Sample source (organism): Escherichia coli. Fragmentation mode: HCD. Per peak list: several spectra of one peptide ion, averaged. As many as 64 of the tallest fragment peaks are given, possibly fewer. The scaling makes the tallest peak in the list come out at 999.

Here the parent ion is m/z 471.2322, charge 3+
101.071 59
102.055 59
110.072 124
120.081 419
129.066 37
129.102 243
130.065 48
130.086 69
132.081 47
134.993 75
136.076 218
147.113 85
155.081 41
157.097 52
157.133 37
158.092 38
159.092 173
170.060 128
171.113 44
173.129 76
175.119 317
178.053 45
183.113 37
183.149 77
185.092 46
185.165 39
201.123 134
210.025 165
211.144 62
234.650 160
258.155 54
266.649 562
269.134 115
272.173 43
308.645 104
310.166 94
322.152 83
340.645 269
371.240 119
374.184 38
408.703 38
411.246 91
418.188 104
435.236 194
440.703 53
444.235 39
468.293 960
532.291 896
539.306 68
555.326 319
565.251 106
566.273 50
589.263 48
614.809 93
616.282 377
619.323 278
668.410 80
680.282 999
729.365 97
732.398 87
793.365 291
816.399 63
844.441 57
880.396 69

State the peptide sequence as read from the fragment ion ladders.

Taking the precursor at m/z 471.2322 with its charge of 3+, we get a neutral mass of 1410.675 Da.

Series: y; read from: C-terminus; start: water plus a proton (19.018):
y1 175.119: +156.101 = R
y2 322.152: +147.033 = M(+15.99)
y3 435.236: +113.084 = L/I
y4 532.291: +97.055 = P
y5 619.323: +87.032 = S
From: last y ion; to: whole peptide (MH+); difference: 792.36 = an unresolved gap

Take a proton (1.007) as the start and read the b series from the N-terminus:
b? 418.188: +417.181 = an unresolved gap
b? 565.251: +147.063 = F
b? 680.282: +115.031 = D
b? 793.365: +113.083 = L/I
b? 880.396: +87.031 = S

Result: <417.181>FDLSPLM[Oxidation]R, incomplete where a mass is shown. I and L are not distinguished.

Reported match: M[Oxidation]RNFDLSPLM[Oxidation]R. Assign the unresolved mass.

M[Oxidation]RN weighs 417.179, for the gap of 417.181.
Its calculated mass is 1410.675 Da, and the precursor gives 1410.675.

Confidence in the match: secure, 99%
Ion assignments: 120.08 is immonium F, 157.10 is internal SP-CO, 158.09 is y(1)-NH3, 173.13 is internal LS-CO, 175.12 is y(1), 183.11 is internal LS-H2O, 183.15 is internal PL-CO, 185.09 is internal SP, 201.12 is internal LS, 211.14 is internal PL, 234.65 is y(4)-CH4SO++, 258.16 is y(2)-CH4SO, 266.65 is y(4)++, 310.17 is y(5)++, 322.15 is y(2), 340.65 is b(5)++, 371.24 is y(3)-CH4SO, 418.19 is b(3), 435.24 is y(3), 440.70 is b(7)++, 468.29 is y(4)-CH4SO, 532.29 is y(4), 555.33 is y(5)-CH4SO, 565.25 is b(4), 616.28 is b(5)-CH4SO, 619.32 is y(5), 668.41 is y(6)-CH4SO, 680.28 is b(5), 729.37 is b(6)-CH4SO, 793.37 is b(6), 816.40 is b(7)-CH4SO, 880.40 is b(7)